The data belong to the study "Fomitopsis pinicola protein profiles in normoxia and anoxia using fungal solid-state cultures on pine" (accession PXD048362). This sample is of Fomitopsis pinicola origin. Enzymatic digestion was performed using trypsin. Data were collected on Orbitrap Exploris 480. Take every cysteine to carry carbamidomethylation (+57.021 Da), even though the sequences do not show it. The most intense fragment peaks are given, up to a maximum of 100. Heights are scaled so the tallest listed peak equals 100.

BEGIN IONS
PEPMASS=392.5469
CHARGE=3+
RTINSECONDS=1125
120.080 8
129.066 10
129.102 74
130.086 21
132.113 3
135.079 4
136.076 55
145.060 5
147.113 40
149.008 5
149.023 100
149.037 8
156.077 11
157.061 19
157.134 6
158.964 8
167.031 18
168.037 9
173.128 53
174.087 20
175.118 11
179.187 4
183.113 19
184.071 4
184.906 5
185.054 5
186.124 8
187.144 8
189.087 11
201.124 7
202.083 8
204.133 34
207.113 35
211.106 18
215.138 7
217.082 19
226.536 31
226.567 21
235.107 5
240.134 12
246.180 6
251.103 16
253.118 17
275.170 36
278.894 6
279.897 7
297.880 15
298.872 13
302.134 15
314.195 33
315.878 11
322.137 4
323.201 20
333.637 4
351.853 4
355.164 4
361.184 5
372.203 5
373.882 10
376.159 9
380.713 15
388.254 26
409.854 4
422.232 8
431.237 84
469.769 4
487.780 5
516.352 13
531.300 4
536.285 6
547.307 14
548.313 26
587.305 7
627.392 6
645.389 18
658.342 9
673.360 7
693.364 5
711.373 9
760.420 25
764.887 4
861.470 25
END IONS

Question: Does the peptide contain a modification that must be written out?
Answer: None to report.

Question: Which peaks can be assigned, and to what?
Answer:
| m/z | ion |
|---|---|
| 129.102 | y(1)-H2O |
| 130.086 | y(1)-NH3 |
| 147.113 | y(1) |
| 174.087 | a(2) |
| 184.071 | b(2)-H2O |
| 185.054 | b(2)-NH3 |
| 186.124 | y(2)-H2O |
| 202.083 | b(2) |
| 204.133 | y(2) |
| 275.170 | y(3) |
| 314.195 | y(6)-H2O++ |
| 323.201 | y(6)++ |
| 372.203 | y(7)-NH3++ |
| 380.713 | y(7)++ |
| 388.254 | y(4) |
| 422.232 | y(8)-H2O++ |
| 431.237 | y(8)++ |
| 487.780 | y(9)++ |
| 516.352 | y(5) |
| 531.300 | y(10)++ |
| 627.392 | y(6)-H2O |
| 645.389 | y(6) |
| 760.420 | y(7) |
| 861.470 | y(8) |

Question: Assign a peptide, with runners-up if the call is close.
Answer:
1. NSLTDEKLAGK - 99%

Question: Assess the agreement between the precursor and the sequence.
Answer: The error is -0.4 ppm, given a calculated m/z of 392.5471.

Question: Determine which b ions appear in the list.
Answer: b2.

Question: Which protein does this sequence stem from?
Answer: Transcriptional coregulator SSA1 (FOMPIDRAFT_1021155, S8ET35, Fomitopsis schrenkii), residues 550 to 560.

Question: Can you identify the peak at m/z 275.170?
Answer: At m/z 275.170 the ion is y(3), which denotes the last 3 residues (AGK), charge 1+.